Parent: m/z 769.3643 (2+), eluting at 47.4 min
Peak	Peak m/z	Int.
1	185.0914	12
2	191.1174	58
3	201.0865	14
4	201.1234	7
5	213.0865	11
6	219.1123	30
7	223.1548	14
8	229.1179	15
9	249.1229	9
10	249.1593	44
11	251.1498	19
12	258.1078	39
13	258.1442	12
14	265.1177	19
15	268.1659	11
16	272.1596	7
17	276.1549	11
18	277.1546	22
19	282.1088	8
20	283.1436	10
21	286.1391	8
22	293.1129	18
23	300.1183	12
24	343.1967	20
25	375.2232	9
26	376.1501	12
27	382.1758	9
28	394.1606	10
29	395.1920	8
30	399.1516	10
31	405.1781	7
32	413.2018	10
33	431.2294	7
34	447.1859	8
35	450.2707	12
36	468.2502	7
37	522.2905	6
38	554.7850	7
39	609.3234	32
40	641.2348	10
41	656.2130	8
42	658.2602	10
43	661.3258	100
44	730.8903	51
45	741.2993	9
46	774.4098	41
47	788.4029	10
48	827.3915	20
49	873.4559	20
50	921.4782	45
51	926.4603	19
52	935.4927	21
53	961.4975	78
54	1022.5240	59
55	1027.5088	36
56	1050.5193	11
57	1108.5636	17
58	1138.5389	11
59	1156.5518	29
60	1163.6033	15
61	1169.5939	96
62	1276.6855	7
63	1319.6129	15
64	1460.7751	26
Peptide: AFYETVW[Dioxidation]SFVEK
Match confidence: 0.90
Next best: none close
Explained intensity: 24%; Bonds covered: 9 of 11; Protein's organism: Chaetomium thermophilum; Observed mass: 1536.714 Da; Order taken from the database: A1-F2, E11-K12
Fragment ions:
| m/z | ion |
|---|---|
| 191.1174 | a2 |
| 219.1123 | b2 |
| 258.1442 | y2-H2O |
| 276.1549 | y2 |
| 375.2232 | y3 |
| 376.1501 | int YET-H2O |
| 382.1758 | b3 |
| 394.1606 | int YET |
| 405.1781 | int VW[Dioxidation]S |
| 522.2905 | y4 |
| 609.3234 | y5 |
| 827.3915 | y6 |
| 926.4603 | y7 |
| 1027.5088 | y8 |
| 1138.5389 | y9-H2O |
| 1156.5518 | y9 |
| 1319.6129 | y10 |

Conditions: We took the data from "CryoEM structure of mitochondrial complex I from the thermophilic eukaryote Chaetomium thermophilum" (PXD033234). The sample was prepared from Thermochaetoides thermophila. Recorded for this sample: material: purified mitochondrial complex I. Protein cleavage by trypsin. Data were collected with HCD fragmentation on Orbitrap Fusion Lumos.